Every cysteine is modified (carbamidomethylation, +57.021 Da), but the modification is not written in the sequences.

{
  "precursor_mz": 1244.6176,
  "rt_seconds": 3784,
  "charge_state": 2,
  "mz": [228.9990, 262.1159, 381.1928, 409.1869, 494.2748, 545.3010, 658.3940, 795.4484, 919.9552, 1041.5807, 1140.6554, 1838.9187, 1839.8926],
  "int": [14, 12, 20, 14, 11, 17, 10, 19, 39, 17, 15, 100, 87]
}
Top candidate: GFGFIQPEDGGQDVFVHIAAVER (very likely)
Modified residues: none
Molecular formula: C113H166N30O34
Calculated monoisotopic mass: 2487.2183 Da
Precursor mass error: +1.0 ppm
Explained intensity: 70%
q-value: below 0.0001
Organism: Caulobacter vibrioides
Neutral mass: 2487.221 Da
Order taken from the database: G1-G3, I5-Q6, P7-D13, F15-V16, A19-R23
Ion assignments: 545.30 [y5], 658.39 [y6], 795.45 [y7], 1041.58 [y9], 1140.66 [y10], 1838.92 [y17], 919.96 [y17^2], 262.12 [b3], 409.19 [b4], 381.19 [a4]

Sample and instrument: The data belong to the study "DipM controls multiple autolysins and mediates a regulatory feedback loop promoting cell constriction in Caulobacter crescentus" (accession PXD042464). Organism(s): Caulobacter vibrioides. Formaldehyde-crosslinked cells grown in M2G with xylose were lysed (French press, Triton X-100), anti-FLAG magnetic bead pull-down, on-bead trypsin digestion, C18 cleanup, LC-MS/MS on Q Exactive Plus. The sample: strain: NA1000 derivative; material: cells; extract: anti-FLAG co-immunoprecipitation after formaldehyde crosslinking. The enzyme used for digestion was trypsin. Fragmentation: HCD; instrument: Q Exactive Plus.